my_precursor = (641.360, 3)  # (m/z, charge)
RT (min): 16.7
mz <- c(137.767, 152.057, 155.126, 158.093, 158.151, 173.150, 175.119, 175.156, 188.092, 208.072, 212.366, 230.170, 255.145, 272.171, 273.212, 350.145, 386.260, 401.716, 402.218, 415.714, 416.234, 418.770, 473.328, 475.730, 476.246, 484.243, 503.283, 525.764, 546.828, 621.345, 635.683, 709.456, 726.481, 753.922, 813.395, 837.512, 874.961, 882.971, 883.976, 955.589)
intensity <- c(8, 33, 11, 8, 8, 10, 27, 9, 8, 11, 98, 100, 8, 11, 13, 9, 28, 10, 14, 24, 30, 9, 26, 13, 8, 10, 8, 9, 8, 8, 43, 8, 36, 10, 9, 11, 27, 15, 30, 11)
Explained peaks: 175.12 y1, 272.17 y2, 726.48 y4, 955.59 y6, 546.83 y7^2+, 753.92 y10^2+, 416.23 b2, 415.71 b5^2+, 484.24 b6^2+, 158.09 y1-17, 255.15 y2-17, 709.46 y4-17, 837.51 y5-17, 813.40 b5-17, 475.73 b6-17^2+, 525.76 b7-18^2+, 273.21 a1, 635.68 precursor-17^3+, 230.17 cleaved tag
Top candidate: [TMT6plex]-ADREEHTQPK[TMT6plex]PR, probability 99%
Modified residues: a TMT 6/10/11-plex tag on the N-terminus and a TMT 6/10/11-plex tag on K10; Elemental formula: C76[13C]8H138N24[15N]2O25; Bond coverage: 6 of 11; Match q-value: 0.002; Organism: Mus musculus; Precursor neutral mass: 1921.058 Da

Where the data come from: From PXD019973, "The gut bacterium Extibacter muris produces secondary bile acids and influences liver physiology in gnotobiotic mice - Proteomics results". Biological source: Mus musculus. Recorded for this sample: material: liver. The proteins were cleaved with trypsin. Source instrument: Q Exactive HF.